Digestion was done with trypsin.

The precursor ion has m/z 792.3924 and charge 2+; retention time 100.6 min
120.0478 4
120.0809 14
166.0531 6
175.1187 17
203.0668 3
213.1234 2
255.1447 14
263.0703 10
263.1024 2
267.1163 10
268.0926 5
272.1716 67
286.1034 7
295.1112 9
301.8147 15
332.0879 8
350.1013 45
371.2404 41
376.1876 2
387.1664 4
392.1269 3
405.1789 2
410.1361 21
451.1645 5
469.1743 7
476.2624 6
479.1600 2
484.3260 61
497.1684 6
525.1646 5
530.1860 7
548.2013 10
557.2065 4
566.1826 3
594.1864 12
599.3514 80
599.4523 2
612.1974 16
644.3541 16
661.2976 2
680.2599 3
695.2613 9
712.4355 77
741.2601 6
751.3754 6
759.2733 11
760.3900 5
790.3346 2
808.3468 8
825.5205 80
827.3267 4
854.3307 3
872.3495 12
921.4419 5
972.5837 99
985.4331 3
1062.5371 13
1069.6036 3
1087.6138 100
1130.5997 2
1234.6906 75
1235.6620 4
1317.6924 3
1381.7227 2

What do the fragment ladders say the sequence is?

The precursor, m/z 792.3924 with charge state 2+, has neutral mass 1582.770 Da.

The y series is read from the C-terminus and starts from water plus a proton (19.018):
y1 175.1187: +156.1009 = R
y2 272.1716: +97.0529 = P
y3 371.2404: +99.0688 = V
y4 484.3260: +113.0856 = L/I
y5 599.3514: +115.0254 = D
y6 712.4355: +113.0841 = L/I
y7 825.5205: +113.0850 = L/I
y8 972.5837: +147.0632 = F
y9 1087.6138: +115.0301 = D
y10 1234.6906: +147.0768 = F
y11 1381.7227: +147.0321 = M(+15.99)
What remains between the final y ion and the whole peptide (MH+)? 202.05 = tentatively D + S, order unknown

b series, read from the N-terminus, starting from a proton (1.007):
b2 203.0668: +202.0595 = tentatively A + M, or D + S, order unknown
b3 350.1013: +147.0345 = M(+15.99)
b4 497.1684: +147.0671 = F
b5 612.1974: +115.0290 = D
b6 759.2733: +147.0759 = F
b7 872.3495: +113.0762 = L/I
b8 985.4331: +113.0836 = L/I

These steps get as far as <gap 202.0595>M(ox)FDFLLDLVPR, leaving the gaps open. L = Leu or Ile.

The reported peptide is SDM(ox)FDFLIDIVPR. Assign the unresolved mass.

202.0595: SD, 202.059 by calculation
The whole peptide comes to 1582.770 Da, against 1582.770 measured.

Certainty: 99%
Peak assignments: F immonium = 120.0809 | y1 = 175.1187 | b2 = 203.0668 | y2-NH3 = 255.1447 | internal DM(ox) = 263.0703 | internal FD = 263.1024 | internal M(ox)F-CO = 267.1163 | y2 = 272.1716 | b3-CH4SO = 286.1034 | internal M(ox)F = 295.1112 | b3-H2O = 332.0879 | b3 = 350.1013 | y3 = 371.2404 | internal DFL = 376.1876 | internal DM(ox)F = 410.1361 | a4 = 469.1743 | b4-H2O = 479.1600 | y4 = 484.3260 | b4 = 497.1684 | internal DM(ox)FD = 525.1646 | b5-CH4SO = 548.2013 | internal M(ox)FDF = 557.2065 | b5-H2O = 594.1864 | y5 = 599.3514 | b5 = 612.1974 | y6 = 712.4355 | b6-H2O = 741.2601 | b6 = 759.2733 | prec-CH4SO^2 = 760.3900 | b7-CH4SO = 808.3468 | y7 = 825.5205 | b7 = 872.3495 | b8-CH4SO = 921.4419 | y8 = 972.5837 | b8 = 985.4331 | y9-H2O = 1069.6036 | y9 = 1087.6138 | y10 = 1234.6906 | y11 = 1381.7227